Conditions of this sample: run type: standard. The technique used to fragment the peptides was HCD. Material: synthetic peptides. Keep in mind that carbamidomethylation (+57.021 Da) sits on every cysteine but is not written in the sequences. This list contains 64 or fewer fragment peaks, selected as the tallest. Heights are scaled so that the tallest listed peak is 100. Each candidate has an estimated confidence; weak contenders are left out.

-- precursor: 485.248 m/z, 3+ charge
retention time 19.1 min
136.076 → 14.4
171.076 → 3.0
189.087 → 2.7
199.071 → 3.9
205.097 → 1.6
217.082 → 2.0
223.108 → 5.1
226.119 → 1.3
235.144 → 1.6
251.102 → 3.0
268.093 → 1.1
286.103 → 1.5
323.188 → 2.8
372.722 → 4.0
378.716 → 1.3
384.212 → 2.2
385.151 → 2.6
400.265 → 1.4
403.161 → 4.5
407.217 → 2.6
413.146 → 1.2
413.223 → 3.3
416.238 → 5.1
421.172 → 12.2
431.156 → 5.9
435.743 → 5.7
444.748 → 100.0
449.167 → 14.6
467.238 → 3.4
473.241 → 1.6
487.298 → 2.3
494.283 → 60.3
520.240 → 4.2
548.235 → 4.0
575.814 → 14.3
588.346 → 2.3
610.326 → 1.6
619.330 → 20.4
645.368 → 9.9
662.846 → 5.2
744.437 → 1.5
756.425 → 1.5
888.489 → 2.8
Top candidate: ESSYVGSVGTSPRK - 99%
Modifications: none; Matched intensity: 86%; Bond coverage: 11 of 13; Stretches of unproven order: P12-K14
Fragment annotation: 136.076 -> immonium Y | 189.087 -> a2 | 199.071 -> b2-H2O | 217.082 -> b2 | 223.108 -> internal-SY-CO | 251.102 -> internal-SY | 286.103 -> b3-H2O | 323.188 -> y6 2+ | 372.722 -> y7 2+ | 384.212 -> y11 3+ | 400.265 -> y3 | 413.223 -> y12 3+ | 416.238 -> y8 2+ | 435.743 -> y9-H2O 2+ | 444.748 -> y9 2+ | 449.167 -> b4-H2O | 487.298 -> y4 | 494.283 -> y10 2+ | 548.235 -> b5-H2O | 575.814 -> y11 2+ | 588.346 -> y5 | 610.326 -> y12-H2O 2+ | 619.330 -> y12 2+ | 645.368 -> y6 | 662.846 -> y13 2+ | 744.437 -> y7 | 888.489 -> y9